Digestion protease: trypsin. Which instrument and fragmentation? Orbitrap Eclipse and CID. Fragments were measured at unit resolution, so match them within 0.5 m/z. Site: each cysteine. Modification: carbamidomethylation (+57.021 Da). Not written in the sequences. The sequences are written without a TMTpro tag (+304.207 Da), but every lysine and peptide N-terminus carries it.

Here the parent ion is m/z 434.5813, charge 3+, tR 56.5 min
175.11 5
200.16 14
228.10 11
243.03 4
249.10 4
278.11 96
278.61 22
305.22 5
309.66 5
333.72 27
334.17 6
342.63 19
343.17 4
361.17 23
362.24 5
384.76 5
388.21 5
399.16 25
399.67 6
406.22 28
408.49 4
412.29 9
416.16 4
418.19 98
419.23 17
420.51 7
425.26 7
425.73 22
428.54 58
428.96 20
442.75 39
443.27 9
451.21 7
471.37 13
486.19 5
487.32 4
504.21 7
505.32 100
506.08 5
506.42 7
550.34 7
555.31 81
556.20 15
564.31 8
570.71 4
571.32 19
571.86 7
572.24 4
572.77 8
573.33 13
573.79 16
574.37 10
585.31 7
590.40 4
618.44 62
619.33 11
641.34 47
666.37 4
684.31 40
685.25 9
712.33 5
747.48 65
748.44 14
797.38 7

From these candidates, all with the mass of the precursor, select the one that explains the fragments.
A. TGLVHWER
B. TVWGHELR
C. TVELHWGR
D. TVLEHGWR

TVLEHGWR, option D.

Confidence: 99%
Annotated peaks:
  175.11 y_1
  278.11 y_4(2+)
  333.72 y_5-H2O(2+)
  342.63 y_5(2+)
  361.17 y_2
  362.24 y_2 13C
  399.16 y_6(2+)
  406.22 b_1
  418.19 y_3
  419.23 y_3 13C
  428.54 prec-H2O(3+)
  442.75 b_5(2+)
  471.37 b_6(2+)
  505.32 b_2
  555.31 y_4
  556.20 y_4 13C
  564.31 b_7(2+)
  590.40 a_3
  618.44 b_3
  619.33 b_3 13C
  684.31 y_5
  685.25 y_5 13C
  747.48 b_4
  748.44 b_4 13C
  797.38 y_6